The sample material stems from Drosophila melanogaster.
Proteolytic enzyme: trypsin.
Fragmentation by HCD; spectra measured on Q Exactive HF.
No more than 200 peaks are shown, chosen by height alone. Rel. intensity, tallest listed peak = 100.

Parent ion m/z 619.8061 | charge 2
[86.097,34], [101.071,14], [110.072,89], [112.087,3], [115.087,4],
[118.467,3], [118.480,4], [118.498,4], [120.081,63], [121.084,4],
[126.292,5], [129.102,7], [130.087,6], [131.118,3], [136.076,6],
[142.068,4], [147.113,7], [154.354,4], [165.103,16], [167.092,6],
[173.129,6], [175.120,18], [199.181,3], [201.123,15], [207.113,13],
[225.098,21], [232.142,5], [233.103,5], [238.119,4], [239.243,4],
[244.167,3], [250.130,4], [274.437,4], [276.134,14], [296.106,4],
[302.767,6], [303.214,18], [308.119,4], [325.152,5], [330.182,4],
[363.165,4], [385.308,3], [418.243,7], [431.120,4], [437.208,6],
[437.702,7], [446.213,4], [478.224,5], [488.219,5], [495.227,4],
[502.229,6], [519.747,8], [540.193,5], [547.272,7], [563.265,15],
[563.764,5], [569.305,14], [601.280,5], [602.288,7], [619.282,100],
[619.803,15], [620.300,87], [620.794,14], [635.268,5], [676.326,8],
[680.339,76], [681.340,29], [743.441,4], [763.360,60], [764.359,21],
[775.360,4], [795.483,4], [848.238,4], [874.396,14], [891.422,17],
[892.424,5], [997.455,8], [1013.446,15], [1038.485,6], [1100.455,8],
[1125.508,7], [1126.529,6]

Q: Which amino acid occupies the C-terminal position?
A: K, that is, lysine.

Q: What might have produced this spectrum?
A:
* LSFQSEEDRK, high

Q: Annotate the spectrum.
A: imm L/I at 86.097; imm Q at 101.071; imm R-NH3 at 112.087; imm F at 120.081; imm F isotope at 121.084; y1-H2O at 129.102; y1-NH3 at 130.087; y1 at 147.113; a2 at 173.129; b2 at 201.123; y2 at 303.214; b3-H2O at 330.182; int(SFQ) at 363.165; y3 at 418.243; y7-H2O 2+ at 437.208; y7-NH3 2+ at 437.702; y7 2+ at 446.213; y8 2+ at 519.747; y9 2+ at 563.265; y9 2+ isotope at 563.764; parent 2+ at 619.803; y5 at 676.326; y6 at 763.360; y6 isotope at 764.359; y7-NH3 at 874.396; y7 at 891.422; y7 isotope at 892.424; y8 at 1038.485; y9 at 1125.508

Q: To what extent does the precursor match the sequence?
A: theoretical_mz=619.8042; error=+3.0 ppm.

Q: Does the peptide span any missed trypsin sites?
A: Yes, 1: after R9.

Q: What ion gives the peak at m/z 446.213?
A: m/z 446.213: y7 2+, the last 7 residues (QSEEDRK), charge 2+.

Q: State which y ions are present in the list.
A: y1, y2, y3, y5, y6, y7, y8 and y9.